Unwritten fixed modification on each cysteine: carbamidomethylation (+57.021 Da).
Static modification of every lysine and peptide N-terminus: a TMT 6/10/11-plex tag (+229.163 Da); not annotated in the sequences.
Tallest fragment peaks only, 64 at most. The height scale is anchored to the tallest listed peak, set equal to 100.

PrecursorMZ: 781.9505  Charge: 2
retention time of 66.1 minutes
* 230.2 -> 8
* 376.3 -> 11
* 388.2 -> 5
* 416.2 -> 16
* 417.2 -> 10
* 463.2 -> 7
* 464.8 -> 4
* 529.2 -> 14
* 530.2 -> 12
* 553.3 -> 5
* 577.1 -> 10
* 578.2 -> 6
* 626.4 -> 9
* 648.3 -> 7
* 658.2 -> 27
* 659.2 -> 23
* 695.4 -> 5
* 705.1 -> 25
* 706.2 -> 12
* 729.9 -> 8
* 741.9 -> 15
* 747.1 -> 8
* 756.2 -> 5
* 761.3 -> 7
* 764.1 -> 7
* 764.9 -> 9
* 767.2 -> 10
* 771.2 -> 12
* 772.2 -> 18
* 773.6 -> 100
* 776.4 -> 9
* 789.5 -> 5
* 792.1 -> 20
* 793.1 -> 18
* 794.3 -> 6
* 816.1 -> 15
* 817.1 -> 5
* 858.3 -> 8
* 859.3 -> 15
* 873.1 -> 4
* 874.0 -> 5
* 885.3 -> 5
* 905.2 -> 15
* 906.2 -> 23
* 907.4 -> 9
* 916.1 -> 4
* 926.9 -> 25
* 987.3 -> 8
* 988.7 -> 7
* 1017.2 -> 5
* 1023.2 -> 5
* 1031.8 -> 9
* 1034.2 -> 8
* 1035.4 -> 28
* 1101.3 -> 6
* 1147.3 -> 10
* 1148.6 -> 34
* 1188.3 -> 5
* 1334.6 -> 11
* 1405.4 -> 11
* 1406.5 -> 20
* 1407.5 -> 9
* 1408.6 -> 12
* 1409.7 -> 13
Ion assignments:
m/z 376.3: y1 +K
m/z 463.2: y2 +S
m/z 577.1: y3 +N
m/z 648.3: y4 +A
m/z 705.1: y5 +G
m/z 792.1: y6 +S
m/z 905.2: y7 +L
m/z 1034.2: y8 +E
m/z 1147.3: y9 +L
m/z 416.2: b1 +W
m/z 529.2: b2 +L
m/z 658.2: b3 +E
m/z 771.2: b4 +L
m/z 858.3: b5 +S
m/z 1017.2: y8-NH3
m/z 773.6: precursor-NH3++
m/z 706.2: y5 isotope
Sequence: WLELSGANSK 99%
Calculated monoisotopic mass: 1561.8870 Da; Precursor error: -0.3 ppm; Matched intensity: 38%; Taxon: Mus musculus; Residues whose order the peaks leave open: none

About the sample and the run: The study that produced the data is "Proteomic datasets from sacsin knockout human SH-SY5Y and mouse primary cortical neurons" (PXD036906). The biological source of the sample is Mus musculus. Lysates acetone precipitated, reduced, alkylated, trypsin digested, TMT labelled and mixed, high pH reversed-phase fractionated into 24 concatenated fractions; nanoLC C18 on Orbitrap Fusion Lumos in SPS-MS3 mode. Digestion of the proteins employed trypsin. Fragmented using CID. Fragment tolerance: 0.5 m/z.